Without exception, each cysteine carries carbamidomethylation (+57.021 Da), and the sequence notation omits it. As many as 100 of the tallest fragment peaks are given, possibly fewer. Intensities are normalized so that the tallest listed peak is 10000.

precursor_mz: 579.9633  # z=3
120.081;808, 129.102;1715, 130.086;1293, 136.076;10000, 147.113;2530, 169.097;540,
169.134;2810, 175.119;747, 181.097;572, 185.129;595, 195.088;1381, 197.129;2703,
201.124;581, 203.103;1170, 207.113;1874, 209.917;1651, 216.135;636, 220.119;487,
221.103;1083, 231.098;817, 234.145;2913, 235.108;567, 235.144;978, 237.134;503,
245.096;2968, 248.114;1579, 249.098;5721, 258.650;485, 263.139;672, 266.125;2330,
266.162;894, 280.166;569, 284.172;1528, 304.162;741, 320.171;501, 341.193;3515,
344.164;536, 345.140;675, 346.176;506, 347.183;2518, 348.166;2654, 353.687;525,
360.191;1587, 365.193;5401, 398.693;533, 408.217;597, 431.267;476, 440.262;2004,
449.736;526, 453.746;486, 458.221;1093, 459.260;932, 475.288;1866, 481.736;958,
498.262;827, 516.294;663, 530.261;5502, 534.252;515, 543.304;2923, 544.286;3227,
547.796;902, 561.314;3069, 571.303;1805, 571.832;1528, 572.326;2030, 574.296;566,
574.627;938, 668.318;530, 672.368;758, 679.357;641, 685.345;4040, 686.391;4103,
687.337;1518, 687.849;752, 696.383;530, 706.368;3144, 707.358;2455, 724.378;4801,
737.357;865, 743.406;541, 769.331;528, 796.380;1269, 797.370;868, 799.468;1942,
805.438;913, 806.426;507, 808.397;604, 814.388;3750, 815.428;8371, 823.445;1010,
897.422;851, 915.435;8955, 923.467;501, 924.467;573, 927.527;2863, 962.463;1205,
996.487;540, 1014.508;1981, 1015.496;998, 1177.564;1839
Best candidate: QHVPVYVTENMVGHK (prob. 0.99)
Monoisotopic mass: 1736.8668 Da; Precursor error: +0.7 ppm; Explained intensity: 63%; Bond coverage: 12 of 14; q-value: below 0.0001; Protein: Small ribosomal subunit protein uS19 (rpsS, Q0K623); Position in protein: 56-70; Observed mass: 1736.868 Da
Fragment assignments: y1-H2O = 129.102, y1-NH3 = 130.086, imm Y = 136.076, y1 = 147.113, internal-VP-CO = 169.134, internal-GH = 195.088, internal-VP = 197.129, internal-VT = 201.124, internal-TE-CO = 203.103, internal-TE = 231.098, internal-VY-CO = 235.144, internal-HV = 237.134, b2-H2O = 248.114, b2-NH3 = 249.098, internal-VY = 263.139, b2 = 266.125, y2-H2O = 266.162, y2 = 284.172, y3 = 341.193, internal-TEN = 345.140, b3-H2O = 347.183, b3-NH3 = 348.166, b6-H2O 2+ = 353.687, internal-PVY = 360.191, b3 = 365.193, y7-H2O 2+ = 398.693, y4 = 440.262, b8-H2O 2+ = 453.746, y8 2+ = 458.221, internal-VPVY = 459.260, b5-H2O = 543.304, b5-NH3 = 544.286, b5 = 561.314, y5 = 571.303, y6-NH3 = 668.318, y6 = 685.345, a6 = 696.383, b6-H2O = 706.368, b6-NH3 = 707.358, b6 = 724.378, b14 2+ = 796.380, b7-H2O = 805.438, b7-NH3 = 806.426, y7 = 814.388, b7 = 823.445, y8-H2O = 897.422, y8 = 915.435, y9-H2O = 996.487, y9 = 1014.508, y10 = 1177.564

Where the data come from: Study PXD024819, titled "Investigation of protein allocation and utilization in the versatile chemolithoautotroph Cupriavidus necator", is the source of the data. Species: Cupriavidus necator H16. Recorded for this sample: strain: H16 (DSM 428); genome: GCA_000009285.2; material: whole cells; setting: chemostat steady state; medium: minimal medium, ammonium limitation (fructose carbon source); dilution rate: 0.20 per hour. The proteins were cleaved with trypsin. Recorded with HCD fragmentation (instrument: Q Exactive HF).